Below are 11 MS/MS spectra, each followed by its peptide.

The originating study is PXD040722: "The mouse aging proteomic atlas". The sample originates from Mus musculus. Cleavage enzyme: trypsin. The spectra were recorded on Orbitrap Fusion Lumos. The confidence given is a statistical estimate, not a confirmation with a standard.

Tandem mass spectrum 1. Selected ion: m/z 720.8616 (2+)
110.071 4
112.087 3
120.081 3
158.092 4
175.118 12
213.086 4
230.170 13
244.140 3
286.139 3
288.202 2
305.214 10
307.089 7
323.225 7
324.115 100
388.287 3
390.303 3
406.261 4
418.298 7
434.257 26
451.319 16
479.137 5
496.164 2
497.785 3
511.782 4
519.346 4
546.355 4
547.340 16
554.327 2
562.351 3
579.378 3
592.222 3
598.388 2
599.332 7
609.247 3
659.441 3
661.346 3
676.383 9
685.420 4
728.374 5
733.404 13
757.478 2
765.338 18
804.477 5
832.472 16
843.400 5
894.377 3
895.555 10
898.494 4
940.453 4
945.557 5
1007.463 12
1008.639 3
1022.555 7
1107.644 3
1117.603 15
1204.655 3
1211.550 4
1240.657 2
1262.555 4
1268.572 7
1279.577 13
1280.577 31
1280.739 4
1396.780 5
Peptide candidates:
- [+304.2071]-ELEGVLGDC[+45.9877]R	90%
Fragment matches:
112.087 R-NH3 immonium
158.092 y1-NH3
175.118 y1
286.139 int. EGV
305.214 tag ion
307.089 y2-NH3
324.115 y2
406.261 a1
434.257 b1
479.137 y4-NH3
496.164 y4
519.346 a2
547.340 b2
592.222 y5-NH3
609.247 y5
676.383 b3
733.404 b4
765.338 y7
804.477 a5
832.472 b5
894.377 y8
945.557 b6
1007.463 y9
1117.603 b8

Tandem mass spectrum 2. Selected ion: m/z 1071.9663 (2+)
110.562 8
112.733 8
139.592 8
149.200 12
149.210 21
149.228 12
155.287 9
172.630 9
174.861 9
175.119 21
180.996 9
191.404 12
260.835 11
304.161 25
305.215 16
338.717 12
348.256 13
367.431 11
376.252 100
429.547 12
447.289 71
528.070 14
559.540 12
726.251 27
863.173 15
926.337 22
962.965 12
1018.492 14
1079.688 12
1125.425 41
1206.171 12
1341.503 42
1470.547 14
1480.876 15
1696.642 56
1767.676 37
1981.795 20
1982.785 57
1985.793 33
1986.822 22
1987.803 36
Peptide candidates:
- [+304.2071]-AAPEESEAQAEGC[+45.9877]SEER	90%
Fragment matches:
175.119 y1
304.161 y2
305.215 tag ion
348.256 a1
376.252 b1
447.289 b2
726.251 y6
926.337 y8
1018.492 b7
1125.425 y10
1341.503 y12
1470.547 y13
1696.642 y15
1767.676 y16

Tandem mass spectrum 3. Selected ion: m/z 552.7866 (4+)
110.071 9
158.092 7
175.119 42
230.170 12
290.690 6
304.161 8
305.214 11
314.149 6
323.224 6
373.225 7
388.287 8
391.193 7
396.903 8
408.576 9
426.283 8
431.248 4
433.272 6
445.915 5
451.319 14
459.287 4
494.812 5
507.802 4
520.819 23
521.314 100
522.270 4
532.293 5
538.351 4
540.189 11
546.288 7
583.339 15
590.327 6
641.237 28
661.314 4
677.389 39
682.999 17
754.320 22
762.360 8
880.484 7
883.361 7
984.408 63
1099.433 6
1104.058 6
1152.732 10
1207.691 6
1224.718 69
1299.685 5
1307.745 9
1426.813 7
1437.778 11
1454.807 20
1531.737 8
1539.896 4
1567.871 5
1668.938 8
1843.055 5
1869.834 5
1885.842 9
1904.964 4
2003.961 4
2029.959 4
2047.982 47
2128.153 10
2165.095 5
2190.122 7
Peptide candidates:
- [+304.2071]-RTDK[+304.2071]DTEITC[+45.9877]SER	90%
Fragment matches:
158.092 y1-NH3
175.119 y1
304.161 y2
305.214 tag ion
391.193 y3
540.189 y4
641.237 y5
677.389 b3
754.320 y6
883.361 y7
984.408 y8
1099.433 y9
1207.691 b5-NH3
1224.718 b5
1307.745 b6-H2O
1426.813 a7
1437.778 b7-NH3
1454.807 b7
1531.737 y10
1668.938 b9
1904.964 b11

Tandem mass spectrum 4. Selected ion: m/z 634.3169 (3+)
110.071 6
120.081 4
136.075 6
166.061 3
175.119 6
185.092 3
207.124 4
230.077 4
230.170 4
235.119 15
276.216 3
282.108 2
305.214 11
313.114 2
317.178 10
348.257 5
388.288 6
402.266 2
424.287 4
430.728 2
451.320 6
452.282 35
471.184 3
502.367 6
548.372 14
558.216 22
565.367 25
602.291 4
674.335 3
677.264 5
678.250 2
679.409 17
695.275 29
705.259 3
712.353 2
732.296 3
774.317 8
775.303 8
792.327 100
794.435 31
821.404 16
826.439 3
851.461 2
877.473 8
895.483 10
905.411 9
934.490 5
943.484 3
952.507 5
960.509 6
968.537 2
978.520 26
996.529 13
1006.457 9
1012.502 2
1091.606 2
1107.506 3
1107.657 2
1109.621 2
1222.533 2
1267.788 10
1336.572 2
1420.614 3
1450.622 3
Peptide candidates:
- [+304.2071]-FLNDTTLPHSC[+45.9877]FR	90%
Fragment matches:
110.071 H immonium
120.081 F immonium
175.119 y1
207.124 int. PH-CO
230.077 int. ND
235.119 int. PH
305.214 tag ion
424.287 a1
452.282 b1
471.184 y3
558.216 y4
565.367 b2
677.264 y5-H2O
678.250 y5-NH3
679.409 b3
695.275 y5
774.317 y6-H2O
775.303 y6-NH3
792.327 y6
794.435 b4
877.473 b5-H2O
895.483 b5
905.411 y7
968.537 a6
978.520 b6-H2O
996.529 b6
1006.457 y8
1091.606 b7-H2O
1107.506 y9
1109.621 b7
1222.533 y10
1336.572 y11

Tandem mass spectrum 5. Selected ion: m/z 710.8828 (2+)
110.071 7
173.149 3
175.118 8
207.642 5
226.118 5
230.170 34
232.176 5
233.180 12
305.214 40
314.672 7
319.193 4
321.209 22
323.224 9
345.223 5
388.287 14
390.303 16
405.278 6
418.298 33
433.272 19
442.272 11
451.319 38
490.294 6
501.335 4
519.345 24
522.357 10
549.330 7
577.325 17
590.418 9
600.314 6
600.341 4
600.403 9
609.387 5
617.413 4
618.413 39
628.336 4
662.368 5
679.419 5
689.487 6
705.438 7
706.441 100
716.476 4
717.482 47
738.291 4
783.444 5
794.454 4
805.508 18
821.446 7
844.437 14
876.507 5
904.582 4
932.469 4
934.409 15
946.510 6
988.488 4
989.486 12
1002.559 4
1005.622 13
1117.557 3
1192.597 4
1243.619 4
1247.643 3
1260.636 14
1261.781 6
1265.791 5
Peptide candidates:
- [+304.2071]-QGSPFC[+45.9877]K[+304.2071]	90%
Fragment matches:
305.214 tag ion
405.278 a1
433.272 b1
451.319 y1
490.294 b2
549.330 a3
577.325 b3
600.314 y2
821.446 b5
844.437 y4
988.488 y6

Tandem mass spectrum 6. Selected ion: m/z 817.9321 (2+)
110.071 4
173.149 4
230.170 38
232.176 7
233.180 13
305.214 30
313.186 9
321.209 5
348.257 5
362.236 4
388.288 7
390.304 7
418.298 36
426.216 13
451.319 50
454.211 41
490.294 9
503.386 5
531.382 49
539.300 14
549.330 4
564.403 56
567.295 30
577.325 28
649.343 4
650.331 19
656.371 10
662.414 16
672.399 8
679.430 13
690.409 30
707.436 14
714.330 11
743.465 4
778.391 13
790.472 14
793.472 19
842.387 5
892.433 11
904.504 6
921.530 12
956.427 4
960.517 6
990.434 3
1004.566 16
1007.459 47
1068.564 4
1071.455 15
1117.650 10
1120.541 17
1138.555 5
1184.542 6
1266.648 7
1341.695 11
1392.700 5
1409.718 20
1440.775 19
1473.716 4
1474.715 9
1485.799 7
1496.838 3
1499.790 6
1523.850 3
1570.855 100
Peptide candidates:
- [+304.2071]-C[+45.9877]LM[+15.9949]QNDLK[+304.2071]	90%
Fragment matches:
305.214 tag ion
426.216 a1
451.319 y1
454.211 b1
539.300 a2
564.403 y2
567.295 b2
650.331 b3-CH4SO
679.430 y3
714.330 b3
778.391 b4-CH4SO
793.472 y4
842.387 b4
892.433 b5-CH4SO
904.504 y5-NH3
921.530 y5
956.427 b5
1004.566 y6-CH4SO
1007.459 b6-CH4SO
1068.564 y6
1071.455 b6
1117.650 y7-CH4SO
1120.541 b7-CH4SO
1184.542 b7

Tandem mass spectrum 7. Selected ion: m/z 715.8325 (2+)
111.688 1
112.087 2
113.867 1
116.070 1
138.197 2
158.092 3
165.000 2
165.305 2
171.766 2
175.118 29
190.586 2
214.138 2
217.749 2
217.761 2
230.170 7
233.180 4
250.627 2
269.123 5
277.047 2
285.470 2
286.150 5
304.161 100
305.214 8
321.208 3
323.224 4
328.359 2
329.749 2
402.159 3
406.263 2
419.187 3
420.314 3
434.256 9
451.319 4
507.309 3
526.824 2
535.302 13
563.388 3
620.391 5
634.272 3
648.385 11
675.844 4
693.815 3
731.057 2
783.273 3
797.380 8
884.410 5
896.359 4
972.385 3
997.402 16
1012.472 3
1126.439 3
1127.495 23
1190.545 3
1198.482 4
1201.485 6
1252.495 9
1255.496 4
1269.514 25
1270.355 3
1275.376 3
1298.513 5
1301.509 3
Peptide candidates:
- [+304.2071]-ETIC[+45.9877]SQDER	90%
Fragment matches:
112.087 R-NH3 immonium
158.092 y1-NH3
175.118 y1
286.150 y2-H2O
304.161 y2
305.214 tag ion
402.159 y3-NH3
406.263 a1
419.187 y3
434.256 b1
507.309 a2
535.302 b2
620.391 a3
634.272 y5
648.385 b3
783.273 y6
797.380 b4
884.410 b5
896.359 y7
997.402 y8
1012.472 b6
1127.495 b7

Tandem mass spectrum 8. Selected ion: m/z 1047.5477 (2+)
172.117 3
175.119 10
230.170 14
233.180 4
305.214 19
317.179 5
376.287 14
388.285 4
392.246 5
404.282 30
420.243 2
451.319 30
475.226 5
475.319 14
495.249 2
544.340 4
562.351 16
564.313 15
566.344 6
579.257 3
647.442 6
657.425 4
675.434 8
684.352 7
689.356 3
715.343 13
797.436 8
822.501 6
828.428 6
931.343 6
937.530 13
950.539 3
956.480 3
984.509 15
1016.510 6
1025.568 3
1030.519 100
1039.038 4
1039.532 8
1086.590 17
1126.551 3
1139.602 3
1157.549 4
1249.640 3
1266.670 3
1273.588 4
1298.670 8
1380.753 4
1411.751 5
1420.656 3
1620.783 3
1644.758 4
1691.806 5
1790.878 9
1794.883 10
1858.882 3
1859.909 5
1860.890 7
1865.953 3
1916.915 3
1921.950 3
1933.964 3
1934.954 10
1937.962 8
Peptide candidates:
- [+304.2071]-VASLFDSNQIC[+45.9877]DK[+304.2071]	90%
Fragment matches:
305.214 tag ion
376.287 a1
404.282 b1
451.319 y1
475.319 b2
544.340 b3-H2O
562.351 b3
566.344 y2
647.442 a4
657.425 b4-H2O
675.434 b4
715.343 y3
822.501 b5
828.428 y4
937.530 b6
956.480 y5
1039.038 prec-NH3^2
1039.532 prec-NH3^2 iso1
1249.640 b9-NH3
1266.670 b9

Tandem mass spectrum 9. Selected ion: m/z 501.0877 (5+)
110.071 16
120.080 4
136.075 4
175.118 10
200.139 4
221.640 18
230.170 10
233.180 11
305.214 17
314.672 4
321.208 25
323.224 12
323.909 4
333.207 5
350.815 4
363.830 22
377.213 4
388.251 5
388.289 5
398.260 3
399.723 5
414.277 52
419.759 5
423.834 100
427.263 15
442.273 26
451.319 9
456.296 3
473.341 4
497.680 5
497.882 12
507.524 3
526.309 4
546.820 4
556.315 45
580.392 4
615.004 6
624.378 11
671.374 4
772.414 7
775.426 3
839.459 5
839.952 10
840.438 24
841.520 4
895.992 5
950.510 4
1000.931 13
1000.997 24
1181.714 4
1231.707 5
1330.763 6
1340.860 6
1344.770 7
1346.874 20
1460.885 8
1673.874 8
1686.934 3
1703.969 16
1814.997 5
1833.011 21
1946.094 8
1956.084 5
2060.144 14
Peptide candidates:
- [TMTpro]-HNLEQDLVREELNK[TMTpro]R	99%
Molecular formula: C95[13C]14H183N29[15N]4O33 | Theoretical neutral mass: 2500.4007 Da | Order not fixed by the main ion series: Q5-D6, L7-R9, E10-K14
Fragment matches:
110.071 H immonium
175.118 y1
221.640 b1^2
305.214 tag ion
399.723 b4^2
414.277 a1
442.273 b1
497.680 prec-NH3^5
497.882 prec-NH3^5 iso1
546.820 y6^2
556.315 b2
1231.707 y7-NH3
1330.763 y8-NH3
1460.885 y9
1686.934 y11-NH3
1703.969 y11
1814.997 y12-H2O
1833.011 y12
1946.094 y13
2060.144 y14

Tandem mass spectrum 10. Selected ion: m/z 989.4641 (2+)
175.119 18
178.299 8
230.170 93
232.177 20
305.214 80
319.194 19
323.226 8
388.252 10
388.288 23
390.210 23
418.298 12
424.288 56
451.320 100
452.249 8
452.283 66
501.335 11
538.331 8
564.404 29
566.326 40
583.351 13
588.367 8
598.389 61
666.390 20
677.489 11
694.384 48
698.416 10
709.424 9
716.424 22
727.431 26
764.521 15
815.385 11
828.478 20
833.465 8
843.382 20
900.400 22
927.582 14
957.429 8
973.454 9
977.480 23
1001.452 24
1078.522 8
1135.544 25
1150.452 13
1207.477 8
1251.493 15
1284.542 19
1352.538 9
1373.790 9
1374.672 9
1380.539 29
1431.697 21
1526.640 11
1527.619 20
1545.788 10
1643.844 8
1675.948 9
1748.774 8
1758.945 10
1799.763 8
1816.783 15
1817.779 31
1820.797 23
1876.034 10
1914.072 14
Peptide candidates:
- [+304.2071]-FNQC[+45.9877]GTC[+45.9877]TEFK[+304.2071]	90%
Fragment matches:
305.214 tag ion
424.288 a1
451.320 y1
452.283 b1
538.331 a2
566.326 b2
598.389 y2
666.390 a3
694.384 b3
709.424 y3-H2O
727.431 y3
815.385 a4
828.478 y4
843.382 b4
900.400 b5
973.454 a6
977.480 y5
1001.452 b6
1078.522 y6
1135.544 y7
1150.452 b7
1251.493 b8
1284.542 y8
1352.538 a9
1380.539 b9
1526.640 y10
1527.619 b10

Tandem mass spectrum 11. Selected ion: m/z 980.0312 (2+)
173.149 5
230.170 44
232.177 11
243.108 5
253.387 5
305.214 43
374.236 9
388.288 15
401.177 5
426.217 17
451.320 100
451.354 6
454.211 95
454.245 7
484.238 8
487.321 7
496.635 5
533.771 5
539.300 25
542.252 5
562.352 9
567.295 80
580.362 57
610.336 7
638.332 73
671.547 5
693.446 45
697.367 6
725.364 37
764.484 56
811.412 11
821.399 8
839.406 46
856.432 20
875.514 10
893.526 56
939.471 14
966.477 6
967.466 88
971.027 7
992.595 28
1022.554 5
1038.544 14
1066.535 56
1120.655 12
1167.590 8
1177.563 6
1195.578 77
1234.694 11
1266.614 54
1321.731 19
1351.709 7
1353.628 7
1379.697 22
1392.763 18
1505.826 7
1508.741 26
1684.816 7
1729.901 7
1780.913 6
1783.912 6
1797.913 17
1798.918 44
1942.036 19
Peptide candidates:
- [+304.2071]-C[+45.9877]IASNQVEALEK[+304.2071]	90%
Fragment matches:
243.108 int. NQ
305.214 tag ion
401.177 int. ASNQ
426.217 a1
451.320 y1
454.211 b1
539.300 a2
562.352 y2-H2O
567.295 b2
580.362 y2
610.336 a3
638.332 b3
693.446 y3
697.367 a4
725.364 b4
764.484 y4
811.412 a5
821.399 b5-H2O
839.406 b5
875.514 y5-H2O
893.526 y5
939.471 a6
967.466 b6
971.027 prec-H2O^2
992.595 y6
1038.544 a7
1066.535 b7
1120.655 y7
1167.590 a8
1177.563 b8-H2O
1195.578 b8
1234.694 y8
1266.614 b9
1321.731 y9
1351.709 a10
1379.697 b10
1392.763 y10
1508.741 b11